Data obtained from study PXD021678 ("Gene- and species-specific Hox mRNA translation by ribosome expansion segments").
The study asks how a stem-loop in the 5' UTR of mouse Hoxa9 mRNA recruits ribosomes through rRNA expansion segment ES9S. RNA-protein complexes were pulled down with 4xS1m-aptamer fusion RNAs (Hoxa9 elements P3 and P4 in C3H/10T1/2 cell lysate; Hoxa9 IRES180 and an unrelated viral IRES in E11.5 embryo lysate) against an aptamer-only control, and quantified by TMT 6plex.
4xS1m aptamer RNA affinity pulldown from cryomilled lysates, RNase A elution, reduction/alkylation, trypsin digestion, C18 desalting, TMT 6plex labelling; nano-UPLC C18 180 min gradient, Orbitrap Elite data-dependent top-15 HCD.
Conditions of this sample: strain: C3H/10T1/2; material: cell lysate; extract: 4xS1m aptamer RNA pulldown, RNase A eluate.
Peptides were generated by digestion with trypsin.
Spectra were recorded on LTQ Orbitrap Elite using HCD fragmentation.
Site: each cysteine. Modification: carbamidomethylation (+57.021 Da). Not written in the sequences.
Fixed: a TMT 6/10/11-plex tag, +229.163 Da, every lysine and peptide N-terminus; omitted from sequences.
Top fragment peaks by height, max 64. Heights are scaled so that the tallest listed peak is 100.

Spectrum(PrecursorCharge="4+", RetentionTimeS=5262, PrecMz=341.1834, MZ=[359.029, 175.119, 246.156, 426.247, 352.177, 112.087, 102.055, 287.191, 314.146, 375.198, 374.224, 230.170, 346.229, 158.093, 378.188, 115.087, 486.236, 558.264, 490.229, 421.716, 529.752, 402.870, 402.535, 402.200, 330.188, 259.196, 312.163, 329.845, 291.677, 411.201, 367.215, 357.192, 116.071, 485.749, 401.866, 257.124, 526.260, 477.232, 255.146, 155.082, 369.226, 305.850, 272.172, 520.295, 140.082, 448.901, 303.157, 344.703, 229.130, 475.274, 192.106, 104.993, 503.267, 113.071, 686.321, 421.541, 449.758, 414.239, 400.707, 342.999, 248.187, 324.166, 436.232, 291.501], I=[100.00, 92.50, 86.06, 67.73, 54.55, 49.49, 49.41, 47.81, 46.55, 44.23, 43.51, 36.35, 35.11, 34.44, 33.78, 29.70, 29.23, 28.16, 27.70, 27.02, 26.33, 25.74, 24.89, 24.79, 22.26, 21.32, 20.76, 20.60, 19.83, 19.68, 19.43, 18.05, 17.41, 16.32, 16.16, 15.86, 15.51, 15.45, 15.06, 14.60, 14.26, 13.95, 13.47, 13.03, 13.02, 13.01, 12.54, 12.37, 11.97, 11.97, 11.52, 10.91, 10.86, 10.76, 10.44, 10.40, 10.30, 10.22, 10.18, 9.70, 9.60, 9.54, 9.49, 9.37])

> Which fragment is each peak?
ion	m/z
y1	175.12
y2	246.16
y3	375.20
y4	490.23
y6(2+)	352.18
b1	287.19
b2	374.22
b3	503.27
b4(2+)	330.19
b6(3+)	291.50
b7(3+)	329.85
y1-NH3	158.09
y2-NH3	229.13
y3-H2O	357.19
y6-NH3	686.32
y7-NH3(2+)	421.72
y8-NH3(2+)	486.24
y9-NH3(2+)	529.75
b7-NH3(2+)	485.75
a1	259.20
a2	346.23
a3	475.27
imm. E	102.06
imm. R-NH3	112.09
tag ion	230.17

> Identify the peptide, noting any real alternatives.
GSERGRDEAR
Match confidence: almost certain

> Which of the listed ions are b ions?
b1, b2, b3, b4, b6 and b7.

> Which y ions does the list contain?
y1, y2, y3, y4 and y6.

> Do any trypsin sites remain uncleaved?
The count is 2, after R4 and R6.

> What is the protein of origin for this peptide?
U1 small nuclear ribonucleoprotein 70 kDa (Snrnp70, Q62376), residues 394 to 403.